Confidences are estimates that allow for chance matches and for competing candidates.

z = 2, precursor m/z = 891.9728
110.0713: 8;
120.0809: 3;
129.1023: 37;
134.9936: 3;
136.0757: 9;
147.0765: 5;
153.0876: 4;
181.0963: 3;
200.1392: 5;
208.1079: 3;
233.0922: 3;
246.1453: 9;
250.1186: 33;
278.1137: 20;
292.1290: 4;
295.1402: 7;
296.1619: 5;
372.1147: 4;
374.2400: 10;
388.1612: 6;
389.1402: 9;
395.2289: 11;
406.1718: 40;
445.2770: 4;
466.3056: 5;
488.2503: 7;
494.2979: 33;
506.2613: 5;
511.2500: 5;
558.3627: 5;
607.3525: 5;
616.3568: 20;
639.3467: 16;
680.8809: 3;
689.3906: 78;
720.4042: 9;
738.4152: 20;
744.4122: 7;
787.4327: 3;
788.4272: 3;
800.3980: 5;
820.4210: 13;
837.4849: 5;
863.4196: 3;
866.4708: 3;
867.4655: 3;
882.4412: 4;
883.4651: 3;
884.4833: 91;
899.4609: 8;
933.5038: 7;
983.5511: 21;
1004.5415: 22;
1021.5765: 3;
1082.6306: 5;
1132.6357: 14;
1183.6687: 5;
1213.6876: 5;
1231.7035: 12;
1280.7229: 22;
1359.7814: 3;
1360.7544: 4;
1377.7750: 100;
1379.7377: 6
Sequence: NYQPPTVVPGGDLAKVQ - 0.99
Elemental formula: C80H127N21O25
Matched intensity: 68%
Stretches of unproven order: N1-Y2, G10-D12
Interpreted peaks:
110.0713: 8 = ?;
120.0809: 3 = ?;
129.1023: 37 = ?;
134.9936: 3 = ?;
136.0757: 9 = Y immonium;
147.0765: 5 = y1;
153.0876: 4 = ?;
181.0963: 3 = ?;
200.1392: 5 = int. AK;
208.1079: 3 = ?;
233.0922: 3 = ?;
246.1453: 9 = y2;
250.1186: 33 = a2;
278.1137: 20 = b2;
292.1290: 4 = int. YQ;
295.1402: 7 = ?;
296.1619: 5 = int. PPT;
372.1147: 4 = ?;
374.2400: 10 = y3;
388.1612: 6 = b3-H2O;
389.1402: 9 = ?;
395.2289: 11 = int. PPTV;
406.1718: 40 = b3;
445.2770: 4 = y4;
466.3056: 5 = ?;
488.2503: 7 = ?;
494.2979: 33 = int. PPTVV;
506.2613: 5 = ?;
511.2500: 5 = int. PGGDLA;
558.3627: 5 = y5;
607.3525: 5 = ?;
616.3568: 20 = ?;
639.3467: 16 = ?;
680.8809: 3 = y14-NH3²⁺;
689.3906: 78 = y14²⁺;
720.4042: 9 = ?;
738.4152: 20 = ?;
744.4122: 7 = y15-H2O²⁺;
787.4327: 3 = y8;
788.4272: 3 = ?;
800.3980: 5 = b7;
820.4210: 13 = ?;
837.4849: 5 = ?;
863.4196: 3 = ?;
866.4708: 3 = y9-H2O;
867.4655: 3 = y9-NH3;
882.4412: 4 = b8-NH3;
883.4651: 3 = precursor-NH3²⁺;
884.4833: 91 = y9;
899.4609: 8 = b8;
933.5038: 7 = ?;
983.5511: 21 = y10;
1004.5415: 22 = ?;
1021.5765: 3 = ?;
1082.6306: 5 = y11;
1132.6357: 14 = ?;
1183.6687: 5 = y12;
1213.6876: 5 = ?;
1231.7035: 12 = ?;
1280.7229: 22 = y13;
1359.7814: 3 = ?;
1360.7544: 4 = y14-NH3;
1377.7750: 100 = y14;
1379.7377: 6 = ?

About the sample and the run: The study's record names Escherichia coli and Homo sapiens. The sample: strain: A549; material: cells. Prep note: protease digestion skipped. Peptides were fragmented with HCD and the spectra were recorded on Orbitrap Exploris 480.